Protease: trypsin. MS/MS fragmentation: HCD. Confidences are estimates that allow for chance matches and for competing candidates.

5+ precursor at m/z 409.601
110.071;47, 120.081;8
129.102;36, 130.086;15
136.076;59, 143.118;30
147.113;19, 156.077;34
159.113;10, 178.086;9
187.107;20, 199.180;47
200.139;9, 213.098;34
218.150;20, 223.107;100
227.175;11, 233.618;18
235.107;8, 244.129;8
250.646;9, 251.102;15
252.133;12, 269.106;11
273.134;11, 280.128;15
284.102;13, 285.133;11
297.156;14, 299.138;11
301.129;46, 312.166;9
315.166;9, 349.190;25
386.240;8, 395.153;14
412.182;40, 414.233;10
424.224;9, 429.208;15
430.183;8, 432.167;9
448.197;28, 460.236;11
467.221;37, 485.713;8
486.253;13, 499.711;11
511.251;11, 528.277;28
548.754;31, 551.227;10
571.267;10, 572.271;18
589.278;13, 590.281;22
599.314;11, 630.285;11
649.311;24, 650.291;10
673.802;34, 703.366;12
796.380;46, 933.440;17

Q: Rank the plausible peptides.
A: NAKDVAVSYYHFYHMAK
Confidence in the match: high, 99%
Runners-up: none in contention

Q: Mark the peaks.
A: 223.11 = int(SY-CO) | 136.08 = imm Y | 110.07 = imm H | 301.13 = int(YH) | 796.38 = y6 | 412.18 = b4-NH3 | 467.22 = y7²⁺ | 129.10 = y1-H2O | 673.80 = y10²⁺ | 548.75 = y8²⁺ | 528.28 = b5 | 448.20 = int(YHF) | 349.19 = y3 | 649.31 = y5 | 218.15 = y2 | 187.11 = int(VS) | 147.11 = y1 | 933.44 = y7 | 429.21 = b4 | 130.09 = y1-NH3 | 251.10 = int(SY) | 297.16 = b3-NH3 | 486.25 = y4 | 599.31 = b6 | 511.25 = b5-NH3 | 273.13 = int(YH-CO) | 630.29 = y9²⁺ | 269.11 = int(HM) | 285.13 = int(HF) | 159.11 = int(VS-CO) | 551.23 = int(SYYH) | 414.23 = int(AKDV) | 200.14 = y2-H2O | 315.17 = int(AKD) | 432.17 = int(YHM) | 244.13 = int(KD) | 120.08 = imm F

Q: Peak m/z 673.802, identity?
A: m/z 673.802 = y10²⁺; the last 10 residues (SYYHFYHMAK), charge 2+.